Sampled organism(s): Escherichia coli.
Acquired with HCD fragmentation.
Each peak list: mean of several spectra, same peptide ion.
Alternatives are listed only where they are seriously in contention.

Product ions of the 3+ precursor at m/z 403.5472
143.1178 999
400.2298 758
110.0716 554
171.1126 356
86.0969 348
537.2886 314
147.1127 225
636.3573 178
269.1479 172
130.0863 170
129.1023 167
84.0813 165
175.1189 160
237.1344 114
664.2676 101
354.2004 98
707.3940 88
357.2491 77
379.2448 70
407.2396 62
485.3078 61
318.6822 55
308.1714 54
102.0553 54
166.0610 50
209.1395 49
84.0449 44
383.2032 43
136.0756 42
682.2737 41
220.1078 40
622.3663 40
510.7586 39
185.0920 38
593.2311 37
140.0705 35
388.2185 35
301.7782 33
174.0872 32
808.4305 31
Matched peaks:
147.11,y1 +K
357.25,y3 +PL
485.31,y5 +GA
622.37,y6 +H
808.43,y8 +GE
171.11,b2 +GI
129.10,y1-H2O
130.09,y1-NH3
510.76,y10-H2O^2+
143.12,a2
84.04,imm(E-H2O)
84.08,imm(K-NH3)
86.10,imm(L/I)
102.06,imm(E)
110.07,imm(H)
ID: GIETGEHGAPLK
Confidence in the match: confident
PTMs: none
Chemical formula: C52H85N15O18
Matched intensity: 55%
Organism: Escherichia coli
Stretches of unproven order: G1-I2, E3-T4, G5-E6, G8-A9, P10-L11